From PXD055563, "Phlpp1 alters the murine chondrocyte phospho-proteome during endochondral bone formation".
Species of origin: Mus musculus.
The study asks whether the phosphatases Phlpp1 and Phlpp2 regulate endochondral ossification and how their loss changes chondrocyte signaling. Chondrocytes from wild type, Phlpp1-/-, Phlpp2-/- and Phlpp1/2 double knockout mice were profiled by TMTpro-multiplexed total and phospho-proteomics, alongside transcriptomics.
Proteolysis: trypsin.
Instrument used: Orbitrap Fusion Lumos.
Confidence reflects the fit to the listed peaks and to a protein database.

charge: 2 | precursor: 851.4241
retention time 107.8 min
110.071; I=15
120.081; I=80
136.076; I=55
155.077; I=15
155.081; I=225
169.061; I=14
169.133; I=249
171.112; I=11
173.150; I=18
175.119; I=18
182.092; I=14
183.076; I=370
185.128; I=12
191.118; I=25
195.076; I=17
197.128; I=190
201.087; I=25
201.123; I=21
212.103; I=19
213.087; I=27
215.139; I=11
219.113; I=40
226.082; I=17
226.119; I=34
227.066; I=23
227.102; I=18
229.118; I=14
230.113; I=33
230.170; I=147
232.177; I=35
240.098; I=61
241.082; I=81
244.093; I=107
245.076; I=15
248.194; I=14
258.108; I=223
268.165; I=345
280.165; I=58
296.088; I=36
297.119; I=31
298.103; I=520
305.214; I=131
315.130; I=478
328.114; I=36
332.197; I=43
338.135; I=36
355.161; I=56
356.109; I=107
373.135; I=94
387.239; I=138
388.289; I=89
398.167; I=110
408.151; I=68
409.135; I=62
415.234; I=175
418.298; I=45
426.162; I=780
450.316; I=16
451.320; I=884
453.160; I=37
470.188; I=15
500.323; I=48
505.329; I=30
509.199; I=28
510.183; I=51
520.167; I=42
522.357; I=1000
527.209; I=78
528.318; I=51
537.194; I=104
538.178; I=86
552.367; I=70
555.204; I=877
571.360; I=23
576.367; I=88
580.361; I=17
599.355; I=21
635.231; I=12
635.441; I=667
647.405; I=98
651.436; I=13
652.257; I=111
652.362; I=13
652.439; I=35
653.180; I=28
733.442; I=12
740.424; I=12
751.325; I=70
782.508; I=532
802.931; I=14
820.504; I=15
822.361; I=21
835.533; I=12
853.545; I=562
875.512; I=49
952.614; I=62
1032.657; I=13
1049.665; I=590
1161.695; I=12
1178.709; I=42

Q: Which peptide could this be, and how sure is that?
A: {"[+42.0106]-S[+79.9663]ADQEPVAFLAK[+304.2071]": "99%"}

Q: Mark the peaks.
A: 120.081 -> imm. F, 169.133 -> internal-PV-CO, 171.112 -> internal-VA, 183.076 -> b2-H3PO4, 185.128 -> internal-LA, 191.118 -> internal-AF-CO, 197.128 -> internal-PV, 219.113 -> internal-AF, 227.102 -> internal-EP, 230.113 -> internal-QE-CO, 240.098 -> internal-QE-H2O, 244.093 -> internal-DQ, 258.108 -> internal-QE, 268.165 -> internal-PVA, 298.103 -> b3-H3PO4, 305.214 -> whole tag, 315.130 -> internal-ADQ, 332.197 -> internal-AFL, 355.161 -> internal-QEP, 373.135 -> internal-DQE, 415.234 -> internal-PVAF, 426.162 -> b4-H3PO4, 451.320 -> y1, 470.188 -> internal-DQEP, 505.329 -> y2-NH3, 522.357 -> y2, 528.318 -> internal-PVAFL, 555.204 -> b5-H3PO4, 599.355 -> internal-PVAFLA, 635.441 -> y3, 652.257 -> b6-H3PO4, 653.180 -> b5, 751.325 -> b7-H3PO4, 782.508 -> y4, 822.361 -> b8-H3PO4, 853.545 -> y5, 952.614 -> y6, 1049.665 -> y7, 1178.709 -> y8